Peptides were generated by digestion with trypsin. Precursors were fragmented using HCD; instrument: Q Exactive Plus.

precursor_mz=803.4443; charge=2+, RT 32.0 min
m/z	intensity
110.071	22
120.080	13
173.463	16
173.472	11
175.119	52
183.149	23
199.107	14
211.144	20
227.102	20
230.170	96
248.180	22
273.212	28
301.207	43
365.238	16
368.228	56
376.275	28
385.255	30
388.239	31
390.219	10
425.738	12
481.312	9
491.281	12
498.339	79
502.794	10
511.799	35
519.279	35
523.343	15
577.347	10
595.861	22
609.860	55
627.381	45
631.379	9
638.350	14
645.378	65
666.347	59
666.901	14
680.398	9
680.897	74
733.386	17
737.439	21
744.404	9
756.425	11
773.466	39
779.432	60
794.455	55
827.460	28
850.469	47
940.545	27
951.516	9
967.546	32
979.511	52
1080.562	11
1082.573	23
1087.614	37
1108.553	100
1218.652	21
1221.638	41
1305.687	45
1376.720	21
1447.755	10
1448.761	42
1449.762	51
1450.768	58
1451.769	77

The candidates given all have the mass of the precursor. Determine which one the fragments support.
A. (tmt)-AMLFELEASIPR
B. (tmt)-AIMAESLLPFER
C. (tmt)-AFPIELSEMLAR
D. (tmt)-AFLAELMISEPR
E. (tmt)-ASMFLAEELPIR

Candidate E.

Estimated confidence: 99%
Interpreted peaks: {"175.119": "y1", "385.255": "y3", "498.339": "y4", "627.381": "y5", "756.425": "y6", "827.460": "y7", "940.545": "y8", "1087.614": "y9", "1218.652": "y10", "1305.687": "y11", "301.207": "b1", "388.239": "b2", "519.279": "b3", "666.347": "b4", "779.432": "b5", "850.469": "b6", "979.511": "b7", "1108.553": "b8", "1221.638": "b9", "368.228": "y3-NH3", "481.312": "y4-NH3", "273.212": "a1", "491.281": "a3", "638.350": "a4", "951.516": "a7", "1080.562": "a8", "183.149": "int LP-CO", "211.144": "int LP", "120.080": "imm F", "230.170": "cleaved tag"}